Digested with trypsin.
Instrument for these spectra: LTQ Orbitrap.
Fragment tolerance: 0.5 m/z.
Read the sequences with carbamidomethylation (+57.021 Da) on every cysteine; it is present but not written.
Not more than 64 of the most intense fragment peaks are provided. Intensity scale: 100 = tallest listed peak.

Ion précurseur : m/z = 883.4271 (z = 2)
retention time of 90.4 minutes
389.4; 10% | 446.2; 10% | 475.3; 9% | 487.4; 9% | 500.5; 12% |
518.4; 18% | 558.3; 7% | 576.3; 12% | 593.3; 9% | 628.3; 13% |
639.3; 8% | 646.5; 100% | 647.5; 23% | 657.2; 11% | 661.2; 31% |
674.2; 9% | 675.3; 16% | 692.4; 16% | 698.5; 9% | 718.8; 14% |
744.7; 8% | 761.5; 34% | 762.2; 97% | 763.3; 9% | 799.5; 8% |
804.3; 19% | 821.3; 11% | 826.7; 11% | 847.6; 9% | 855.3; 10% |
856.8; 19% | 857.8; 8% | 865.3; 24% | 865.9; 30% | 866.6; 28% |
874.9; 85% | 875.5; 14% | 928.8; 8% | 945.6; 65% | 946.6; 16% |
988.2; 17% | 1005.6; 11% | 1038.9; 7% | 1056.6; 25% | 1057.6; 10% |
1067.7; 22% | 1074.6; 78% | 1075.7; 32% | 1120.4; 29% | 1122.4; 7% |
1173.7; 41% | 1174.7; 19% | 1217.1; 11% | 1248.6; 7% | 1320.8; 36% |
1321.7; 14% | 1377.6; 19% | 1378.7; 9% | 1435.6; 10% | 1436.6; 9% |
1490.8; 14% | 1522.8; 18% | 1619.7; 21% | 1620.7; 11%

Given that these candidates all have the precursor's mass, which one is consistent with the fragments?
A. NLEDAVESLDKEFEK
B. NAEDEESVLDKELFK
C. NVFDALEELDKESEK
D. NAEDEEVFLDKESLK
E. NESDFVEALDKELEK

E, peptide NESDFVEALDKELEK. The matched b and y ions number 4 for A, 2 for B, 3 for C, 2 for D and 25 for E.

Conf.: 0.99
Explained peaks:
| m/z | ion |
|---|---|
| 389.4 | y3+ |
| 446.2 | b4+ |
| 518.4 | y4+ |
| 576.3 | b5-NH3+ |
| 593.3 | b5+ |
| 628.3 | y5-H2O+ |
| 646.5 | y5+ |
| 647.5 | y5+ M+1 |
| 661.2 | y11++ |
| 674.2 | b6-H2O+ |
| 675.3 | b6-NH3+ |
| 692.4 | b6+ |
| 761.5 | y6+ |
| 762.2 | y13++ |
| 804.3 | b7-NH3+ |
| 821.3 | b7+ |
| 826.7 | y14++ |
| 928.8 | y8-NH3+ |
| 945.6 | y8+ |
| 946.6 | y8+ M+1 |
| 1005.6 | b9+ |
| 1056.6 | y9-H2O+ |
| 1057.6 | y9-H2O+ M+1 |
| 1074.6 | y9+ |
| 1075.7 | y9+ M+1 |
| 1120.4 | b10+ |
| 1173.7 | y10+ |
| 1174.7 | y10+ M+1 |
| 1248.6 | b11+ |
| 1320.8 | y11+ |
| 1321.7 | y11+ M+1 |
| 1377.6 | b12+ |
| 1378.7 | b12+ M+1 |
| 1435.6 | y12+ |
| 1436.6 | y12+ M+1 |
| 1490.8 | b13+ |
| 1522.8 | y13+ |
| 1619.7 | b14+ |
| 1620.7 | b14+ M+1 |